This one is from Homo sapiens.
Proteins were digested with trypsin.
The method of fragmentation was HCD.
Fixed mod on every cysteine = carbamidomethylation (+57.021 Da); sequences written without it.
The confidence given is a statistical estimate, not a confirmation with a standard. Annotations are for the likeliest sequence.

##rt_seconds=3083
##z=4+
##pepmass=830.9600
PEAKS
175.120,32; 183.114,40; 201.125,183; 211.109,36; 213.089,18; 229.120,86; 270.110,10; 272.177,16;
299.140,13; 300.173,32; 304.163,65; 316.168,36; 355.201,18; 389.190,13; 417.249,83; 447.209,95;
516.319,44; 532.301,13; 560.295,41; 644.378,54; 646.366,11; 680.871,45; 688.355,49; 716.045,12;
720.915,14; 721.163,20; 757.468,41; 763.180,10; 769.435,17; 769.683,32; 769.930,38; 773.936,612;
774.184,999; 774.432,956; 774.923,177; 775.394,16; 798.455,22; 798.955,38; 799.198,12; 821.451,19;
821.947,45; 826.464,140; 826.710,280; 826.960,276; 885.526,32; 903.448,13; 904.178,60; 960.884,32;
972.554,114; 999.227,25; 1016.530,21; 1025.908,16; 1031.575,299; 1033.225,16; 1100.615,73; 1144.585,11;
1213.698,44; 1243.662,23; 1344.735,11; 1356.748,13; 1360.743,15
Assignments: 904.178 [y23 3+]; 960.884 [y25 3+ +GI]; 999.227 [y26 3+ +D]; 1031.575 [y27 3+ +P]; 773.936 [y27 4+]; 229.120 [b2 +EV]; 1243.662 [b22 2+]; 211.109 [b2-H2O]; 201.125 [a2]; 826.464 [precursor-H2O 4+]; 826.710 [precursor-NH3 4+]; 270.110 [int. PDG]; 774.184 [y27 4+ isotope]; 774.432 [y27 4+ 2nd isotope]; 826.960 [precursor-NH3 4+ isotope]
Proposed sequence: EVPDGISTNTRLLNLHENQIQIIKVNSFK - low, 60%; another sequence or form - low, 40%
Probable co-eluting peptide: LWM(ox)IQSQIQVIER [z=2] - 175.120 [y1]; 300.173 [b2]; 304.163 [y2]; 417.249 [y3]; 447.209 [b3]; 516.319 [y4]; 560.295 [b4]; 644.378 [y5]; 688.355 [b5]; 757.468 [y6]; 885.526 [y7]; 903.448 [b7]; 972.554 [y8]; 1016.530 [b8]; 1100.615 [y9]; 1144.585 [b9]; 1213.698 [y10]; 1356.748 [b11]; 1360.743 [y11]